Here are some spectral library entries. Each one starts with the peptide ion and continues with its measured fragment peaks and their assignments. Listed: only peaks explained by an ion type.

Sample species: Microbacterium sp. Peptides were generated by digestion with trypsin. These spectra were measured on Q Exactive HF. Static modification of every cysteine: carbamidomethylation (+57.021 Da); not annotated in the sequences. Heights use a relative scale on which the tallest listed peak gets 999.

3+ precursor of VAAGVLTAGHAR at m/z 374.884
```text
86.097 : 367 [imm L/I]
110.072 : 113 [imm H]
143.118 : 999 [a2]
171.113 : 544 [b2]
175.119 : 594 [y1]
200.103 : 178 [int AAG]
228.135 : 425 [int AGV]
246.157 : 145 [y2]
440.237 : 175 [y4]
511.276 : 470 [y5]
612.318 : 823 [y6]
725.404 : 596 [y7]
```
Probability: 99%

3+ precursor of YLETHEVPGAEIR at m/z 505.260
```text
110.072 : 144 [imm H]
136.076 : 999 [imm Y]
175.119 : 161 [y1]
239.116 : 56 [int TH]
249.159 : 386 [a2]
277.153 : 50 [b2]
288.203 : 213 [y2]
545.305 : 220 [y5]
642.357 : 751 [y6]
741.425 : 72 [y7]
773.346 : 151 [b6]
```
Probability: 99%